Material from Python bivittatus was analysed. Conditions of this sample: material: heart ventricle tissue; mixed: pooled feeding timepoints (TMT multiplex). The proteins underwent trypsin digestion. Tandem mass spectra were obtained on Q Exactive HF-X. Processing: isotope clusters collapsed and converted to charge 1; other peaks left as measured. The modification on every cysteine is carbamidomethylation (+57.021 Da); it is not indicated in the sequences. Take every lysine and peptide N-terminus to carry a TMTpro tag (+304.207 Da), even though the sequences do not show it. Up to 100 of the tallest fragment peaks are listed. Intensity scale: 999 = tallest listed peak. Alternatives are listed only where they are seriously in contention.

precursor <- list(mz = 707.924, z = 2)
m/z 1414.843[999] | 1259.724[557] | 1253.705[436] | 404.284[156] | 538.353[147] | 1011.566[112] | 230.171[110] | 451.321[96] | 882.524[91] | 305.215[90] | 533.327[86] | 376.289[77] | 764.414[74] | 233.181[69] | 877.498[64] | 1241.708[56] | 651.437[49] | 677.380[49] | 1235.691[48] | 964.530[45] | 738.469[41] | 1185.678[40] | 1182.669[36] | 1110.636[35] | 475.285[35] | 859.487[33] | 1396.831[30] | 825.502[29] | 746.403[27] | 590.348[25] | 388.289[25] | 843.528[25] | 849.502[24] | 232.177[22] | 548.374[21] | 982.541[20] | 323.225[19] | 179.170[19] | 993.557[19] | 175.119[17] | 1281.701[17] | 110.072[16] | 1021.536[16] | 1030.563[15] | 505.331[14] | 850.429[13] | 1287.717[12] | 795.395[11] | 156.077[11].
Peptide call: VEGSSISK
Match confidence: 99%
Mods: only the fixed ones; Chemical formula: C49[13C]14H109N11[15N]4O20; Explained intensity: 58%; Bond coverage: 7 of 7
Annotated peaks:
tag ion 305.215
a_1 376.289
b_1 404.284
y_1 451.321
a_2 505.331
b_2 533.327
y_2 538.353
b_3 590.348
y_3 651.437
b_4 677.380
y_4 738.469
b_5-H2O 746.403
b_5 764.414
y_5 825.502
a_6 849.502
b_6-H2O 859.487
b_6 877.498
y_6 882.524
b_7 964.530
y_7-H2O 993.557
y_7 1011.566
parent 1414.843